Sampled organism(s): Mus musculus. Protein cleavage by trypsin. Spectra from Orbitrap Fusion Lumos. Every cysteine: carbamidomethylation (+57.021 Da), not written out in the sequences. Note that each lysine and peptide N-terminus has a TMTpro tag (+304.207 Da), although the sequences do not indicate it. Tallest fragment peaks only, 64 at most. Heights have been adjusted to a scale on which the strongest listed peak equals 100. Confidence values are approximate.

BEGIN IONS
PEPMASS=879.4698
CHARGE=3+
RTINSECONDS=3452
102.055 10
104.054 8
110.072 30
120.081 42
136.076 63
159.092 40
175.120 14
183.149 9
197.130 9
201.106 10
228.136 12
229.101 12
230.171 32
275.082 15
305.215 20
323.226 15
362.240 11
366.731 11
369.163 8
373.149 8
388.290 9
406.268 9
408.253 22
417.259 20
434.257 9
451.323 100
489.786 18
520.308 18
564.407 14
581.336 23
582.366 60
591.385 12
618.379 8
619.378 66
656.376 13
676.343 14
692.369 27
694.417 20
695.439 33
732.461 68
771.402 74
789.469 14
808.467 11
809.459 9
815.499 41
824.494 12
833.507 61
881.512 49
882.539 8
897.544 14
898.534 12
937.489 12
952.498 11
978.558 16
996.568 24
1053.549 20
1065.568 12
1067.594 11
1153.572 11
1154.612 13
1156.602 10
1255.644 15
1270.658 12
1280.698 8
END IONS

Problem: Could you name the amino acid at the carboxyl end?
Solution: Lysine (K).

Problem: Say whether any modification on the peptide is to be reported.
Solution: None to report.

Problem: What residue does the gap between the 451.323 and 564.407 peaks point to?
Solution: Difference 113.084, in line with leucine or isoleucine (L/I) (residue mass 113.084).

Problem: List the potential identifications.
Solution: EFLNESETPMASVGEFLK
Assignment confidence: almost certain
Also possible: none

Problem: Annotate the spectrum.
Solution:
451.323 → y1
564.407 → y2
897.544 → y5
434.257 → b1
581.336 → b2
694.417 → b3
808.467 → b4
937.489 → b5
1153.572 → b7
406.268 → a1
102.055 → imm(E)
104.054 → imm(M)
120.081 → imm(F)
305.215 → cleaved tag

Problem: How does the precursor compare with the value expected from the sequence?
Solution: Expected m/z 879.4640; deviation +6.6 ppm.

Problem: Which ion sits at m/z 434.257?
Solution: Peak m/z 434.257 -> b1: the first residue (E), charge 1+.

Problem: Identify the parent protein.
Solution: Peroxisomal N(1)-acetyl-spermine/spermidine oxidase (Paox, Q8C0L6), residues 135 to 152.